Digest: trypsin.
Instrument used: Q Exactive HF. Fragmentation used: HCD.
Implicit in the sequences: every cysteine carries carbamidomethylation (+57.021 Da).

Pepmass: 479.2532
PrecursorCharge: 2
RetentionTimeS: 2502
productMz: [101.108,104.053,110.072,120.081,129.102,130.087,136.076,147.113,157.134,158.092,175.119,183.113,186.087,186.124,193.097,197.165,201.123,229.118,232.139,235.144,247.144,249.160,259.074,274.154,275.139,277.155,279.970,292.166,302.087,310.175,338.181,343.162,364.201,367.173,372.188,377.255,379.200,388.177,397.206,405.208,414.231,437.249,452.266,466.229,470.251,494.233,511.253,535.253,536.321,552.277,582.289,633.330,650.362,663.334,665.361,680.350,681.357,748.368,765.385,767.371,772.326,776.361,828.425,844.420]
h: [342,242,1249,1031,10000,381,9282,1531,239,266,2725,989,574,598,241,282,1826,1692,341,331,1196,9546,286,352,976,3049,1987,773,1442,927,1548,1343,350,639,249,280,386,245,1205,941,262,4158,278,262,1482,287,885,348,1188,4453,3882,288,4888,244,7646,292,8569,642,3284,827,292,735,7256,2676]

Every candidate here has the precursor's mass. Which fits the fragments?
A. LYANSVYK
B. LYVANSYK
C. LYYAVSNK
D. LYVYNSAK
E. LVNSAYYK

LYVANSYK, listed as B. b and y ions matched: 5 for A, 8 for B, 5 for C, 5 for D and 4 for E.

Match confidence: 0.99
Labelled peaks: 129.102 [y1-H2O], 249.160 [a2], 136.076 [immonium Y], 681.357 [y6], 582.289 [y5], 277.155 [b2], 844.420 [y7], 147.113 [y1], 470.251 [precursor-H2O++], 397.206 [y3], 310.175 [y2], 511.253 [y4], 292.166 [y2-H2O], 379.200 [y3-H2O], 130.087 [y1-NH3], 101.108 [immonium K], 372.188 [int. VANS]